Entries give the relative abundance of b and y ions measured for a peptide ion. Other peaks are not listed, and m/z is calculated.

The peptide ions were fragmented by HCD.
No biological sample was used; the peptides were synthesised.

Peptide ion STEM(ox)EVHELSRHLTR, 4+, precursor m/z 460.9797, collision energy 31
175.119	175	y1
189.087	164	b2
383.548	319	y9+++
385.225	90	y6++
389.251	30	y3
416.570	183	y10+++
441.767	263	y7++
459.585	25	y11+++
506.288	467	y8++
508.596	419	y12+++
526.310	45	y4
551.611	155	y13+++
574.818	999	y9++
585.293	78	y14+++
624.352	533	y10++
688.873	627	y11++
762.391	128	y12++

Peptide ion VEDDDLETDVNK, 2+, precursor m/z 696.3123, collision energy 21
147.113	53	y1
229.118	684	b2
261.156	194	y2
344.145	120	b3
360.224	63	y3
459.172	91	b4
475.251	109	y4
574.199	109	b5
576.299	220	y5
582.257	39	y10++
646.778	111	y11++
705.341	325	y6
816.326	104	b7
818.425	171	y7
917.373	32	b8
933.452	137	y8
1032.400	69	b9
1048.479	148	y9
1131.469	59	b10
1163.506	999	y10
1245.512	30	b11
1292.549	125	y11

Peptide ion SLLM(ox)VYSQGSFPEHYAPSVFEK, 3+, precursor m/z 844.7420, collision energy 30
147.113	255	y1
201.123	926	b2
276.155	165	y2
314.207	754	b3
423.224	383	y3
461.243	682	b4
522.292	60	y4
539.272	110	y9++
560.311	153	b5
652.320	380	y11++
706.377	652	y6
725.854	184	y12++
769.370	125	y13++
777.414	362	y7
797.880	300	y14++
861.910	144	y15++
905.426	848	y16++
938.465	63	b8
940.477	288	y8
986.957	999	y17++
1036.492	553	y18++
1077.536	151	y9
1110.009	179	y19++
1303.632	523	y11
1450.700	119	y12
1594.754	80	y14

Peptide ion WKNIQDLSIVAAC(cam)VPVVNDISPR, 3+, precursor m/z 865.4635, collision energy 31
175.119	38	y1
272.172	35	y2
315.182	27	b2
359.204	54	y3
472.288	98	y4
498.777	213	y9++
542.309	20	b4
548.311	27	y10++
587.315	29	y5
599.335	47	b10++
670.367	33	b5
670.372	33	b12++
701.358	106	y6
785.394	30	b6
800.426	137	y7
898.478	25	b7
899.495	90	y8
985.510	51	b8
996.547	999	y9
1095.616	76	y10
1098.594	78	b9
1255.646	64	y11
1397.721	27	y13

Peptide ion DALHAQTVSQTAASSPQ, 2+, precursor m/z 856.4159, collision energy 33
147.076	141	y1
187.071	4	b2
244.129	999	y2
331.161	107	y3
418.193	8	y4
418.717	7	b8++
437.214	66	b4
462.233	8	b9++
489.230	6	y5
508.251	72	b5
526.262	5	b10++
560.267	2	y6
576.786	36	b11++
612.304	5	b12++
636.310	79	b6
737.358	66	b7
836.426	91	b8
923.458	37	b9
1051.517	30	b10
1152.564	24	b11
1223.601	22	b12
1294.639	29	b13
1381.671	8	b14
1468.703	6	b15